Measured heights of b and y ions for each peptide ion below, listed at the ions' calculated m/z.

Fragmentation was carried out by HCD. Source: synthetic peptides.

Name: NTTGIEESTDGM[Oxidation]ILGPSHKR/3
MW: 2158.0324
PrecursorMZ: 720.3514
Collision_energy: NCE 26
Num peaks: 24
175.119 6 y1
216.098 49 b2
312.682 1 y5(2+)
317.146 4 b3
341.193 1 y6(2+)
374.167 10 b4
397.735 1 y7(2+)
487.251 7 b5
556.306 8 y10(2+)
613.819 3 y11(2+)
616.294 2 b6
624.358 6 y5
664.343 6 y12(2+)
681.379 15 y6
707.859 20 y13(2+)
772.380 24 y14(2+)
794.463 7 y7
836.902 83 y15(2+)
893.444 21 y16(2+)
907.547 1 y8
921.954 75 y17(2+)
972.478 100 y18(2+)
1023.002 1 y19(2+)
1111.604 4 y10

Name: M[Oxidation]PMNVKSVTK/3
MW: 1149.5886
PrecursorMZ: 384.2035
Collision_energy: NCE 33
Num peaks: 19
147.113 59 y1
174.118 1 y3(2+)
217.634 2 y4(2+)
245.095 5 b2
248.160 100 y2
281.682 5 y5(2+)
331.216 5 y6(2+)
347.229 16 y3
376.136 3 b3
388.237 8 y7(2+)
434.261 94 y4
453.758 15 y8(2+)
490.179 4 b4
502.284 20 y9(2+)
562.356 29 y5
589.247 3 b5
661.424 10 y6
775.467 22 y7
906.508 10 y8

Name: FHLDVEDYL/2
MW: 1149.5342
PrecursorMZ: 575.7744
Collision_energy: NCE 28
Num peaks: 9
132.102 100 y1
285.135 8 b2
295.165 10 y2
398.219 5 b3
513.246 5 b4
612.314 10 b5
741.357 6 b6
856.384 55 b7
1019.447 20 b8